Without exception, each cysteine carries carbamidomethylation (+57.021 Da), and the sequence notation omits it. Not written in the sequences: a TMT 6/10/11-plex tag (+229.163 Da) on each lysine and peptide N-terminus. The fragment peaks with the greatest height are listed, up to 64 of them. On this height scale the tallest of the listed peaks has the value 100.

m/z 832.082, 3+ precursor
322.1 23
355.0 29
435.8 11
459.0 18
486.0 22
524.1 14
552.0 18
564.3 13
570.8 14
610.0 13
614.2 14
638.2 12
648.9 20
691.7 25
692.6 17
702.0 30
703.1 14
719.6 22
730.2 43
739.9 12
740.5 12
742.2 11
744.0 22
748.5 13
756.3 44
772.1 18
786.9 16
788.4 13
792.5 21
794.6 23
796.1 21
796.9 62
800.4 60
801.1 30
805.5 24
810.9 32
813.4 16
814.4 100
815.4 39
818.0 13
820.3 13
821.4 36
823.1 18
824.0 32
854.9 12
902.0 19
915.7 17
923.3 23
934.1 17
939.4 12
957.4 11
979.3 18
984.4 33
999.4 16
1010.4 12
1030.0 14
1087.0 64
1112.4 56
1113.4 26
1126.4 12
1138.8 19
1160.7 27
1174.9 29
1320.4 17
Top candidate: QQQQQQQQQQEYQELFR
Confidence in the match: probable, 90%
Alternative assignments: none close
PTMs: only the fixed ones | Elemental formula: C103[13C]4H165N32[15N]O36 | Calculated mass: 2493.2200 Da | Share of listed intensity explained: 26% | Protein match: Serine/threonine-protein kinase SIK3 (SIK3, Q9Y2K2) | Species: Homo sapiens | Measured neutral mass: 2493.224 Da
Matched peaks:
y2	322.1
y4	564.3
y7	984.4
y8	1112.4
b2	486.0
b3	614.2
b4	742.2
b7	1126.4
b9++	691.7
b10++	756.3
b11++	820.3
b12++	902.0
b15++	1087.0
b16++	1160.7
y8 isotope	1113.4

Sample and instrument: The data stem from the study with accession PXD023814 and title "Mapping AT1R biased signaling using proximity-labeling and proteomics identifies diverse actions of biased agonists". The sample is from Homo sapiens. Recorded for this sample: material: cells (streptavidin-enriched proximity-labeled proteins); genotype: doxycycline-inducible AT1R-APEX overexpression; extract: biotin-streptavidin enrichment; method: TMT multiplexed labeling, Orbitrap. Proteolytic enzyme: trypsin. MS/MS fragmentation: CID. Low-resolution MS/MS; allow 0.5 m/z on fragment masses.